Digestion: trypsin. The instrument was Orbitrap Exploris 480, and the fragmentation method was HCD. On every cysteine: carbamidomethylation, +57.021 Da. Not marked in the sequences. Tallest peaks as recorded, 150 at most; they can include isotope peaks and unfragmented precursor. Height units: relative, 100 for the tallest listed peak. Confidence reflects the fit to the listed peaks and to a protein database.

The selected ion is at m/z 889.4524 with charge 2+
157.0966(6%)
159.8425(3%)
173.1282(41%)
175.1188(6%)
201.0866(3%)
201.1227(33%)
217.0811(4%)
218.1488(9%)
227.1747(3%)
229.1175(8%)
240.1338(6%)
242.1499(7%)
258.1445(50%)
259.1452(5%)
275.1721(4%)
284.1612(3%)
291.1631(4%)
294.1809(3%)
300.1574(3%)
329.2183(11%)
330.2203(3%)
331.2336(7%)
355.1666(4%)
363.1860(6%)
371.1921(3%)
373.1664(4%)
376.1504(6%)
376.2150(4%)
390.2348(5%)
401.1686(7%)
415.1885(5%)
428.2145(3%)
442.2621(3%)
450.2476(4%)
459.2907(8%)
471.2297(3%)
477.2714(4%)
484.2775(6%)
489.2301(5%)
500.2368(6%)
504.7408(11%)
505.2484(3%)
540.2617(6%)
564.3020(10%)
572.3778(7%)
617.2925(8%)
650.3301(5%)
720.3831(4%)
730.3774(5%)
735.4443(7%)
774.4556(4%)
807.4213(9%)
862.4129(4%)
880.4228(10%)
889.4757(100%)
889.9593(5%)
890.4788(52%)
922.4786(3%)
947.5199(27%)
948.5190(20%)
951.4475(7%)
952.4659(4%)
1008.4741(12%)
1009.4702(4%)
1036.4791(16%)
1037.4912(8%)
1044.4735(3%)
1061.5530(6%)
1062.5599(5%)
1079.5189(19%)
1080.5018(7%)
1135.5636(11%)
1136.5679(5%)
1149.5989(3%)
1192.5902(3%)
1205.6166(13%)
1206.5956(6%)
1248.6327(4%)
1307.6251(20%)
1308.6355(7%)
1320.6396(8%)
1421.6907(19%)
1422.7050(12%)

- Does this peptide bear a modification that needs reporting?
  None.

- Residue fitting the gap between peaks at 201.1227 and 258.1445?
  For a gap of 57.0218, the match is glycine (G), with residue mass 57.0215.

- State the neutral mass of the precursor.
  1776.890 Da = 2 × (m/z − 1.00728).

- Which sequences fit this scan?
  1. SIGVTDGSNPDYLQLAK: 0.99

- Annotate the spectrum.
  internal GV = 157.10 | a2 = 173.13 | b2 = 201.12 | internal TD = 217.08 | y2 = 218.15 | b3-H2O = 240.13 | internal LQ = 242.15 | b3 = 258.14 | b3 13C = 259.15 | y3 = 331.23 | internal PDY = 376.15 | y4-NH3 = 442.26 | y4 = 459.29 | internal PDYL = 489.23 | y5 = 572.38 | internal PDYLQ = 617.29 | internal PDYLQL = 730.38 | y6 = 735.44 | y8 = 947.52 | y8 13C = 948.52 | y9 = 1061.55 | y9 13C = 1062.56 | y11 = 1205.62 | y12 = 1320.64 | y13 = 1421.69 | y13 13C = 1422.71